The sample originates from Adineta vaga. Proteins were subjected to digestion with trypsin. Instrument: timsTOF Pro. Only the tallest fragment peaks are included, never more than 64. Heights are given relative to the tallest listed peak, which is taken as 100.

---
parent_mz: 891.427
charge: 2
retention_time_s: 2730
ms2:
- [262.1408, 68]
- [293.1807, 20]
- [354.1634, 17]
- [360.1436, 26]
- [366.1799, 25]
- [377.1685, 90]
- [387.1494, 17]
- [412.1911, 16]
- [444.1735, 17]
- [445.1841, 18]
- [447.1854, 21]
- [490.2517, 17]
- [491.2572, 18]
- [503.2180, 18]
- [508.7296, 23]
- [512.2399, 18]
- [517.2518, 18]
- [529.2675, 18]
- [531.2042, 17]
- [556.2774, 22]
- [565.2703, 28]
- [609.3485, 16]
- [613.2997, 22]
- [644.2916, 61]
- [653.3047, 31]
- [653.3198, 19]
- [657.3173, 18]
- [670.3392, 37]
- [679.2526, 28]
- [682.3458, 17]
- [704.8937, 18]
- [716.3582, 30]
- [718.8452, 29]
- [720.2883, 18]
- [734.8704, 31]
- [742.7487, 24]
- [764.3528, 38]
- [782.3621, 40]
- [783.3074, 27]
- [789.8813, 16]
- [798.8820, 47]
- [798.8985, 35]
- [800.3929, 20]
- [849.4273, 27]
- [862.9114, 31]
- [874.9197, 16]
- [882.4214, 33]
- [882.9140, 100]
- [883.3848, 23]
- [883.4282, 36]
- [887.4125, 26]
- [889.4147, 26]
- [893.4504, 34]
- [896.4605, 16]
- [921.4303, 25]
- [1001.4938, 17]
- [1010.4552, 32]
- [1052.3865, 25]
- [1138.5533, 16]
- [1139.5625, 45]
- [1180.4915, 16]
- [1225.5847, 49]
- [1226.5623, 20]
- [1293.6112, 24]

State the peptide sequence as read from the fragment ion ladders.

The precursor has m/z 891.427 and charge 2+, which gives a neutral mass of 1780.839 Da.

y series from the C-terminal end, starting value H2O + H+ (19.018):
y2 262.1408: +243.1230 = a gap (could be D + K, or R + S, in either order)
y3 377.1685: +115.0277 = D
y4 490.2517: +113.0832 = L/I
y5 653.3198: +163.0681 = Y
y6 782.3621: +129.0423 = E
y8 1010.4552: +228.0931 = a gap (could be D + L/I, or E + V, or M + P, or N + N, in either order)
y9 1138.5533: +128.0981 = K
y10 1225.5847: +87.0314 = S
Last y -> MH+ (whole peptide): 556.26 = a gap (residues unknown)

The b ladder begins at 1.007 (a proton) and is read from the N-terminus:
b(n) 444.1735: +443.1662 = a gap (residues unknown)
b(n) 644.2916: +200.1181 = a gap (could be L/I + S, or T + V, in either order)
b(n) 887.4125: +243.1209 = a gap (could be D + K, or R + S, in either order)

Given the precursor mass, the b ion at 444.1735 and the y ion at 1225.5847 break bonds that are 113.10 apart: L/I
Given the precursor mass, the b ion at 887.4125 and the y ion at 1010.4552 break bonds that are 115.01 apart: D
Given the precursor mass, the b ion at 887.4125 and the y ion at 782.3621 break bonds that are 113.08 apart: L/I

These singly charged ions give only part of the sequence: [gap 443.1662]LSKDLEYLD[gap 243.1230]. Read L as L or I.

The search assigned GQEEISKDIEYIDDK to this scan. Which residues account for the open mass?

443.1662 Da is GQEE, whose residues add up to 443.165.
243.1230 Da is DK, whose residues add up to 243.122.
Calculated mass 1780.837 Da; observed 1780.839 Da.

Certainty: 0.99
Identified fragments:
* 882.9140 = prec-NH3²⁺
* 377.1685 = y3
* 262.1408 = y2
* 644.2916 = b6
* 1225.5847 = y10
* 798.8820 = y13²⁺
* 782.3621 = y6
* 764.3528 = y6-H2O
* 882.4214 = prec-H2O²⁺
* 1010.4552 = y8
* 862.9114 = y14²⁺
* 565.2703 = b10²⁺
* 360.1436 = y3-NH3
* 887.4125 = b8
* 556.2774 = b10-H2O²⁺
* 613.2997 = y10²⁺
* 653.3198 = y5
* 444.1735 = b4
* 387.1494 = int QEE
* 490.2517 = y4
* 789.8813 = y13-H2O²⁺
* 1138.5533 = y9